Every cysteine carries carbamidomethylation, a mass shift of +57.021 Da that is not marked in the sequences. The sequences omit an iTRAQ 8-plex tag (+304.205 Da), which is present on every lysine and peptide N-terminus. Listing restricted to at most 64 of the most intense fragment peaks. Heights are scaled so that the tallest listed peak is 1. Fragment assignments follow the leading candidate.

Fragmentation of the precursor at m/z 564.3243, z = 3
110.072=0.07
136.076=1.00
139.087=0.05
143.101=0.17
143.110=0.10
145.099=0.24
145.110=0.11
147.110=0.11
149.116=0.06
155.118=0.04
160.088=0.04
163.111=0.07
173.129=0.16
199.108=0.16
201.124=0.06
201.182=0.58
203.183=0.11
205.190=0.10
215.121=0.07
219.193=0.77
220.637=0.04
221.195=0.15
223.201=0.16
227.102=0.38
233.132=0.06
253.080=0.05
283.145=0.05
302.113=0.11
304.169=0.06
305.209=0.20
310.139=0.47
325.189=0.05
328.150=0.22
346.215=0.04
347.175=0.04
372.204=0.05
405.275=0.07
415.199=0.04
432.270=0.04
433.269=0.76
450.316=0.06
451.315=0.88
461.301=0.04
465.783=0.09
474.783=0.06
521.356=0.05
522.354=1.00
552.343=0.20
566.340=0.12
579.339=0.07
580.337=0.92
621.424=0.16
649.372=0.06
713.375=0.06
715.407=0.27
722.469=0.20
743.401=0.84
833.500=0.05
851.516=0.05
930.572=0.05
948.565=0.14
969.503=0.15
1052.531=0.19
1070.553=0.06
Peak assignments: 451.315 is y1 | 522.354 is y2 | 621.424 is y3 | 722.469 is y4 | 851.516 is y5 | 948.565 is y6 | 474.783 is y6^2 | 433.269 is b1 | 580.337 is b2 | 743.401 is b3 | 969.503 is b5 | 1070.553 is b6 | 833.500 is y5-H2O | 465.783 is y6-H2O^2 | 1052.531 is b6-H2O | 405.275 is a1 | 552.343 is a2 | 715.407 is a3 | 173.129 is internal TV-CO | 199.108 is internal PE-CO | 201.124 is internal TV | 227.102 is internal PE | 310.139 is internal PET-H2O | 328.150 is internal PET | 136.076 is imm(Y)
Top candidate: QFYPETVAK
Confidence: 0.99
Chemical formula: C65[13C]14H123N17[15N]2O21; Theoretical neutral mass: 1689.9551 Da; Precursor mass error: -2.4 ppm; Matched intensity: 66%; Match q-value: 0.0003; Source protein: Putative selenium-binding protein 1 (C7M84_005089, A0A3R7PLZ1); Location: 164-172; Measured neutral mass: 1689.951 Da

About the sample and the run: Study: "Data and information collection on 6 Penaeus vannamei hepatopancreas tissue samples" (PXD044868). The sample comes from Penaeus vannamei. Sample conditions: material: hepatopancreas; treatment: white spot syndrome virus infection; time: 12 h post infection. Proteolysis was carried out with trypsin. Instrument for these spectra: Q Exactive HF.